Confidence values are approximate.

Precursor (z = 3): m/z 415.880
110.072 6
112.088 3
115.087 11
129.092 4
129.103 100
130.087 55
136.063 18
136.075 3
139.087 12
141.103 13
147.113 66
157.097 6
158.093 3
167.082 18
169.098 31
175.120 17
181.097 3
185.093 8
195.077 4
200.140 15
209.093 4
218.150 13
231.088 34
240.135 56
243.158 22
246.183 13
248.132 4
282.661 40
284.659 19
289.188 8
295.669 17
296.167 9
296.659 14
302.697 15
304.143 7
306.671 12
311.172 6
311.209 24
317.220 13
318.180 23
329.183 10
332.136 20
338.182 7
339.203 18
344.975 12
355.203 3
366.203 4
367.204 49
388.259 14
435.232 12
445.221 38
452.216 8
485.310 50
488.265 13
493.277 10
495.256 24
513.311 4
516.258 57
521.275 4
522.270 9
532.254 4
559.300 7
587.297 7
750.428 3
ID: AKEPS(ph)PAPAAVK 99%
PTMs: phosphorylation on S5 | Calculated monoisotopic mass: 1244.6166 Da | Explained intensity: 42% | Backbone bonds with an ion: 7 of 11 | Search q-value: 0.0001 | Protein: CENP-C homolog (cen-c, Q7RV28) | Location: 265-276 | Precursor neutral mass: 1244.618 Da | Residues the ladder does not order: A1-K2, P4-A7
Peak identities:
129.103 y1-H2O
130.087 y1-NH3
147.113 y1
200.140 b2
240.135 int. APA
243.158 y5^2+
246.183 y2
248.132 b5-H3PO4^2+
296.659 b6-H3PO4^2+
311.172 b3-H2O
317.220 y3
329.183 b3
339.203 int. PAAV
388.259 y4
485.310 y5
495.256 b5-H3PO4

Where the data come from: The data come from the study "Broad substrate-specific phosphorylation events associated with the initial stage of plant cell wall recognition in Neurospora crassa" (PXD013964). Sample species: Neurospora crassa. Digestion: trypsin. The measurements were made on Q Exactive.